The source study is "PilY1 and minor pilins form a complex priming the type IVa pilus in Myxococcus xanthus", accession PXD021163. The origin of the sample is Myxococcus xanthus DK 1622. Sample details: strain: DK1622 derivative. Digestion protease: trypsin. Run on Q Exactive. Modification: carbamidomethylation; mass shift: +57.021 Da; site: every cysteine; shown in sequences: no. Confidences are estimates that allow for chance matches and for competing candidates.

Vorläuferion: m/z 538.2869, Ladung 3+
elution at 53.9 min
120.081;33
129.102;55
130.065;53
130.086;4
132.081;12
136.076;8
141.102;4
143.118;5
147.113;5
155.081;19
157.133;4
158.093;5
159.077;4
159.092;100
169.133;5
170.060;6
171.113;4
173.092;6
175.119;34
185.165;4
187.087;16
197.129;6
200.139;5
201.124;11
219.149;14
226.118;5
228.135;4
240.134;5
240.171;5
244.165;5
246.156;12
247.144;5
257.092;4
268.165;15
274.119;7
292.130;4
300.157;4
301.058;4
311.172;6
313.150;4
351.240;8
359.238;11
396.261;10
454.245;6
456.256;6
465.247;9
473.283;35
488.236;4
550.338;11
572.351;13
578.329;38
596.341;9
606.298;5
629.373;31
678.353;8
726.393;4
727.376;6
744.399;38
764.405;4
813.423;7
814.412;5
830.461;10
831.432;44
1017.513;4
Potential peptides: {"EAKPGIWSN[+0.9840]GVNLAR": "99%"}
Modifications: deamidation on N9
Precursor error: +1.2 ppm
Intensity explained: 60%
Bonds covered: 9 of 14
Source protein: SNF2/helicase domain protein (MXAN_2859, Q1D8F3)
Residues: 33-47
Organism: Myxococcus xanthus
Fragment matches:
120.081;33 = unassigned
129.102;55 = unassigned
130.065;53 = unassigned
130.086;4 = unassigned
132.081;12 = unassigned
136.076;8 = unassigned
141.102;4 = unassigned
143.118;5 = int. GI-CO
147.113;5 = unassigned
155.081;19 = int. PG
157.133;4 = unassigned
158.093;5 = y1-NH3
159.077;4 = unassigned
159.092;100 = imm W
169.133;5 = unassigned
170.060;6 = unassigned
171.113;4 = int. GI
173.092;6 = a2
175.119;34 = y1
185.165;4 = unassigned
187.087;16 = unassigned
197.129;6 = unassigned
200.139;5 = int. AK
201.124;11 = unassigned
219.149;14 = unassigned
226.118;5 = unassigned
228.135;4 = int. NL
240.134;5 = unassigned
240.171;5 = unassigned
244.165;5 = unassigned
246.156;12 = y2
247.144;5 = unassigned
257.092;4 = unassigned
268.165;15 = int. PGI
274.119;7 = int. WS
292.130;4 = unassigned
300.157;4 = unassigned
301.058;4 = unassigned
311.172;6 = b3-H2O
313.150;4 = unassigned
351.240;8 = unassigned
359.238;11 = y3
396.261;10 = int. KPGI
454.245;6 = int. PGIW
456.256;6 = y4-NH3
465.247;9 = b5-H2O
473.283;35 = y4
488.236;4 = unassigned
550.338;11 = unassigned
572.351;13 = y5
578.329;38 = b6-H2O
596.341;9 = b6
606.298;5 = unassigned
629.373;31 = y6
678.353;8 = unassigned
726.393;4 = unassigned
727.376;6 = y7-NH3
744.399;38 = y7
764.405;4 = b7-H2O
813.423;7 = y8-H2O
814.412;5 = y8-NH3
830.461;10 = unassigned
831.432;44 = y8
1017.513;4 = y9